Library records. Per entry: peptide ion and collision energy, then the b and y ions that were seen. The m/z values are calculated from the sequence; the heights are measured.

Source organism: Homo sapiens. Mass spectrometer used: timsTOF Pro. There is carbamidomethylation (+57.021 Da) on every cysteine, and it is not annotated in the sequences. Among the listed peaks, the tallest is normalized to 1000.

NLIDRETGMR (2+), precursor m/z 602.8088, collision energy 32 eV
peak 464.229 / 1000 = y4
peak 741.389 / 729 = b6
peak 363.181 / 721 = y3
peak 341.218 / 656 = b3
peak 593.271 / 271 = y5
peak 612.346 / 188 = b5
peak 1030.499 / 180 = b9

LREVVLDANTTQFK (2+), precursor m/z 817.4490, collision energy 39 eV
peak 399.235 / 1000 = b3
peak 896.520 / 705 = b8
peak 825.483 / 667 = b7
peak 710.456 / 551 = b6
peak 422.240 / 526 = y3
peak 597.372 / 321 = b5
peak 523.287 / 282 = y4
peak 809.415 / 282 = y7
peak 624.335 / 269 = y5
peak 1212.658 / 269 = b11

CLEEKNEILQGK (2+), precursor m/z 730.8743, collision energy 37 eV
peak 403.165 / 1000 = b3
peak 274.122 / 634 = b2
peak 558.361 / 612 = y5
peak 801.446 / 604 = y7
peak 929.541 / 582 = y8
peak 1058.584 / 560 = y9
peak 687.404 / 507 = y6
peak 1016.472 / 507 = b8
peak 660.302 / 485 = b5
peak 445.277 / 478 = y4
peak 532.207 / 463 = b4
peak 903.388 / 455 = b7
peak 332.193 / 425 = y3
peak 1257.614 / 403 = b10
peak 774.345 / 396 = b6
peak 1129.556 / 187 = b9
peak 204.134 / 172 = y2
peak 1300.711 / 90 = y11
peak 1187.627 / 75 = y10

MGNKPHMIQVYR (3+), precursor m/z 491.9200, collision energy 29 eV
peak 671.856 / 1000 = y11^2
peak 437.251 / 771 = y3
peak 678.393 / 696 = y5
peak 565.309 / 622 = y4
peak 473.750 / 554 = y7^2
peak 398.683 / 547 = b7^2
peak 665.319 / 534 = b6
peak 809.434 / 500 = y6
peak 643.345 / 432 = y10^2
peak 650.320 / 432 = b11^2
peak 586.324 / 392 = y9^2
peak 455.225 / 351 = b8^2
peak 338.182 / 338 = y2
peak 405.221 / 338 = y6^2
peak 946.493 / 277 = y7
peak 1043.546 / 277 = y8
peak 796.359 / 223 = b7
peak 522.276 / 74 = y8^2